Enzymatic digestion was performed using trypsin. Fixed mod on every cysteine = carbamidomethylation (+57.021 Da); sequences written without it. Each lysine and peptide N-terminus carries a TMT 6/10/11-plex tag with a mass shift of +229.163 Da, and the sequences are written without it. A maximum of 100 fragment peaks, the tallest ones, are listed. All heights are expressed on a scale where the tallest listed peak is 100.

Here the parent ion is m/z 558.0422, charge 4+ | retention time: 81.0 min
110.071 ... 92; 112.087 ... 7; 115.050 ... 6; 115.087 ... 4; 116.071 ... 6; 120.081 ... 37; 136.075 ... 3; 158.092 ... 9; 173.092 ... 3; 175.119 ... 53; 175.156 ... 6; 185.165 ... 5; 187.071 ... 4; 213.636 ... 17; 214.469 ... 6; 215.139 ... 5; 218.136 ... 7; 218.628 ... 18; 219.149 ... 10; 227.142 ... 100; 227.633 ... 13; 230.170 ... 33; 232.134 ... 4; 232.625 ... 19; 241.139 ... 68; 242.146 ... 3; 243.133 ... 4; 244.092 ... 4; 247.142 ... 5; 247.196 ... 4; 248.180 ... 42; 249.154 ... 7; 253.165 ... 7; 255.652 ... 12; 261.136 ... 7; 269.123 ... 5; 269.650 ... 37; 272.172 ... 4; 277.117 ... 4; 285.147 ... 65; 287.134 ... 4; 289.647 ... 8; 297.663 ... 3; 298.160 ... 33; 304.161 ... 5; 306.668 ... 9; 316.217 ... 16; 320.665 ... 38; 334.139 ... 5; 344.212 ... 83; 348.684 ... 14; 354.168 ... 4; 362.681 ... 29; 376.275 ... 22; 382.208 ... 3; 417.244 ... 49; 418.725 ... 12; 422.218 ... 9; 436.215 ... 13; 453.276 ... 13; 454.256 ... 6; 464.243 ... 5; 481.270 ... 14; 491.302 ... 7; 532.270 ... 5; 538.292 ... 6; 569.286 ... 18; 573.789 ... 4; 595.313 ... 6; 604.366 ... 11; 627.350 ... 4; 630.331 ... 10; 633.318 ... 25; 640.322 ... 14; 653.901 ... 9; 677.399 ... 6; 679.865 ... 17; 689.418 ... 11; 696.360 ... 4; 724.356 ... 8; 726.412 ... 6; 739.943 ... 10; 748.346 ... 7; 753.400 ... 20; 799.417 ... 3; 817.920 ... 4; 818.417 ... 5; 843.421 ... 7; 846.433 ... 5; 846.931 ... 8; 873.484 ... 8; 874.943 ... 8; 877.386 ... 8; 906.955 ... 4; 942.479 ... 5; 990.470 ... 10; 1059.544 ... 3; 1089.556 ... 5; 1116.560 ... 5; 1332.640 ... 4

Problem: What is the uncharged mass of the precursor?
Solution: Take the m/z, subtract 1.00728, multiply what remains by 4, and you get 2228.140 Da.

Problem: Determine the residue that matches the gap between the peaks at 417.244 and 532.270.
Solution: Gap 115.026: aspartate (D), residue mass 115.027.

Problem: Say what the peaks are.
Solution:
110.07 → immonium H
112.09 → immonium R-NH3
115.05 → GG internal
120.08 → immonium F
158.09 → y1-NH3
175.12 → y1
187.07 → GE internal
215.14 → IE-CO internal
219.15 → FV-CO internal
230.17 → cleaved tag
232.13 → b2-H2O++
232.63 → b2-NH3++
241.14 → b2++
243.13 → IE internal
244.09 → GGE internal
247.14 → FV internal
261.14 → b3-NH3++
269.65 → b3++
277.12 → EF internal
287.13 → y2-NH3
289.65 → b4-NH3++
298.16 → b4++
304.16 → y2
316.22 → a1
334.14 → GEF internal
344.21 → b1
354.17 → b5-NH3++
362.68 → b5++
417.24 → y3
436.22 → b6++
453.28 → a2
464.24 → b2-NH3
481.27 → b2
532.27 → y4
538.29 → b3
573.79 → y9++
595.31 → b4
630.33 → y10++
633.32 → y5
679.87 → y11++
696.36 → a5
724.36 → b5
748.35 → y6
753.40 → y12++
817.92 → y13++
818.42 → y13++ isotope
846.43 → y14++
846.93 → y14++ isotope
874.94 → y15++
877.39 → y7
906.96 → b14++
990.47 → y8

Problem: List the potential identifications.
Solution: NHGGEFVLRIEDTDLER - firm, 99%

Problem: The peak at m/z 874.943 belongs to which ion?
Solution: m/z 874.943 is labelled y15++, which refers to the last 15 residues (GGEFVLRIEDTDLER), charge 2+.

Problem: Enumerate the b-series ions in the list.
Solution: b1, b2, b3, b4, b5, b6 and b14.

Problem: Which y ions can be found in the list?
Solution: y1, y2, y3, y4, y5, y6, y7, y8, y9, y10, y11, y12, y13, y14 and y15.

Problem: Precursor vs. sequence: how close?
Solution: Computed m/z 558.0420, giving +0.4 ppm error.